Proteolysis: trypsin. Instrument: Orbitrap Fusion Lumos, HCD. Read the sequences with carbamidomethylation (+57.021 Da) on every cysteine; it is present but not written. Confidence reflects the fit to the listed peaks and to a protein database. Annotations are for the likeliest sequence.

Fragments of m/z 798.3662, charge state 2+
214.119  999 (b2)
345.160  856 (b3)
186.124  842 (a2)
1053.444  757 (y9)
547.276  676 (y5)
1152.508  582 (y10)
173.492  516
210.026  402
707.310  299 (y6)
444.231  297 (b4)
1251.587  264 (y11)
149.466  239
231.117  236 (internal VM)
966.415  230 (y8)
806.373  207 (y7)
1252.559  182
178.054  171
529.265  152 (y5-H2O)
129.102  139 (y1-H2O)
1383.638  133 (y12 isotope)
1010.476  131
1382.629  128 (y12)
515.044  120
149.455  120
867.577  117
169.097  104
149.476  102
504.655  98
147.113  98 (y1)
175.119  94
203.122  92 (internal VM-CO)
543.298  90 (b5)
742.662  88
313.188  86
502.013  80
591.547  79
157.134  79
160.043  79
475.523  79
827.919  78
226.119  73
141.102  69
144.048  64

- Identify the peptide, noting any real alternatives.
  NVMVVSCVCPSSEK (prob. 0.99)

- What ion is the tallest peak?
  m/z 214.119 corresponds to b2, i.e. the first 2 residues (NV), charge 1+.

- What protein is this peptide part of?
  Serine/threonine-protein phosphatase 4 regulatory subunit 2 (Ppp4r2, Q0VGB7), residues 128 to 141.

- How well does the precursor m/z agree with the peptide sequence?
  Expected m/z 798.3649; deviation +1.6 ppm.

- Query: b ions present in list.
  b2, b3, b4 and b5.